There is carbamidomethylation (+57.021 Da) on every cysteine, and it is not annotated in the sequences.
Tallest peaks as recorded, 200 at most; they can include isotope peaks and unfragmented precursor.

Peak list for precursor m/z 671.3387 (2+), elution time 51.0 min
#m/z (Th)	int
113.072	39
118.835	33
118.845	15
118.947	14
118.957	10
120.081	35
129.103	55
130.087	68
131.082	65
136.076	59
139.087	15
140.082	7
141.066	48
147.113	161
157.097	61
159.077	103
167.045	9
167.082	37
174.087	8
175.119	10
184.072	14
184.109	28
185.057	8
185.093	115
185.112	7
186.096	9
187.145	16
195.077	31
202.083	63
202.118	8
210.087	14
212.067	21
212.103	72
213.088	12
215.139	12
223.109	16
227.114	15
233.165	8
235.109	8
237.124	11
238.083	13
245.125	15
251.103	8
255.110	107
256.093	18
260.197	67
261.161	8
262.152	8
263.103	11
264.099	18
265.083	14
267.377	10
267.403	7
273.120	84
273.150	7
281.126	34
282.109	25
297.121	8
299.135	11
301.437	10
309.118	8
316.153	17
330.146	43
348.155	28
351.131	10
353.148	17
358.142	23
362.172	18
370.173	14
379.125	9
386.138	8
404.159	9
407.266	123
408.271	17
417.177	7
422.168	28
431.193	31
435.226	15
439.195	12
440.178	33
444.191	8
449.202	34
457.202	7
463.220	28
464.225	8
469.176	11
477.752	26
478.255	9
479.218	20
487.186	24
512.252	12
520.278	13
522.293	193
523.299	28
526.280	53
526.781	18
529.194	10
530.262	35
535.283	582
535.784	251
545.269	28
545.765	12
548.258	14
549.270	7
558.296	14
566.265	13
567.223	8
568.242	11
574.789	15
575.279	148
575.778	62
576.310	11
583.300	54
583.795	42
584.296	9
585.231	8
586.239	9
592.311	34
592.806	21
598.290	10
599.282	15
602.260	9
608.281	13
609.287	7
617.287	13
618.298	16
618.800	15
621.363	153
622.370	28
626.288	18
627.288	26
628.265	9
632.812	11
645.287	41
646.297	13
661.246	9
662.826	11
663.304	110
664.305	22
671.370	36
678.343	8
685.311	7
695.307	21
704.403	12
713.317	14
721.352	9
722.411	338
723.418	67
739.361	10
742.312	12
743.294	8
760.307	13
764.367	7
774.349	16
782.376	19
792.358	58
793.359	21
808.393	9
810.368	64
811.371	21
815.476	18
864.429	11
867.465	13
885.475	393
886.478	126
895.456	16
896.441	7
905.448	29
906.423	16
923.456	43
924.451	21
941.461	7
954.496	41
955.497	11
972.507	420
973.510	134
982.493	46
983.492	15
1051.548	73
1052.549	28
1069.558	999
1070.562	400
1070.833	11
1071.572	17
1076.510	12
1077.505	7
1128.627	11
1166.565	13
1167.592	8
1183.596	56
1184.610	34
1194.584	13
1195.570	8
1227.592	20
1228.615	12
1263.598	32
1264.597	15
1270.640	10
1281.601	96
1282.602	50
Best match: ASNPSYTVDFIK
Match probability: 0.99
Formula: C61H92N14O20
Monoisotopic mass: 1340.6612 Da
Bonds covered: 11 of 11
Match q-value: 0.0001
Observed mass: 1340.663 Da
Annotation: 120.081 imm. F, 129.103 y1-H2O, 130.087 y1-NH3, 131.082 a2, 136.076 imm. Y, 141.066 b2-H2O, 147.113 y1, 157.097 internal PS-CO, 159.077 b2, 167.082 internal PS-H2O, 174.087 internal SN-CO, 184.072 internal SN-H2O, 184.109 internal NP-CO, 185.093 internal PS, 185.112 internal NP-CO isotope, 186.096 internal PS isotope, 202.083 internal SN, 212.103 internal NP, 223.109 internal SY-CO, 233.165 internal FI-CO, 235.109 internal DF-CO, 245.125 a3, 251.103 internal SY, 255.110 b3-H2O, 256.093 b3-NH3, 260.197 y2, 261.161 internal FI, 263.103 internal DF, 273.120 b3, 281.126 internal SNP-H2O, 299.135 internal SNP, 316.153 internal TVD, 330.146 internal PSY-H2O, 348.155 internal PSY, 353.148 b4-NH3, 362.172 internal VDF, 370.173 b4, 407.266 y3, 408.271 y3 isotope, 439.195 b5-H2O, 440.178 b5-NH3, 449.202 internal PSYT, 457.202 b5, 463.220 internal TVDF, 464.225 internal TVDF isotope, 477.752 y8-H2O++, 478.255 y8-H2O++ isotope, 479.218 internal YTVD, 522.293 y4, 523.299 y4 isotope, 526.280 y9-H2O++, 526.781 y9-H2O++ isotope, 535.283 y9++, 535.784 y9++ isotope, 583.300 y10-H2O++, 592.311 y10++, 602.260 b6-H2O, 621.363 y5, 622.370 y5 isotope, 662.826 precursor-NH3++, 663.304 internal PSYTVD, 664.305 internal PSYTVD isotope, 704.403 y6-H2O, 722.411 y6, 723.418 y6 isotope, 867.465 y7-H2O, 885.475 y7, 886.478 y7 isotope, 954.496 y8-H2O, 955.497 y8-H2O isotope, 972.507 y8, 973.510 y8 isotope, 1051.548 y9-H2O, 1052.549 y9-H2O isotope, 1069.558 y9, 1070.562 y9 isotope, 1071.572 y9 2nd isotope, 1183.596 y10, 1184.610 y10 isotope, 1195.570 b11, 1270.640 y11

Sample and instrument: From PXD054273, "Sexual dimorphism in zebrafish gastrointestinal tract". Taxon: Danio rerio. GI tract homogenized in 1% SDS with sonication; proteins run ~2 cm into 12% SDS-PAGE, in-gel reduction, alkylation and trypsin digestion; peptides extracted with formic acid/acetonitrile; label-free LC-MS/MS on Q Exactive HF. Experimental condition: material: gastrointestinal tract. Digestion of the proteins employed trypsin. Mass spectrometer Q Exactive HF, fragmentation HCD.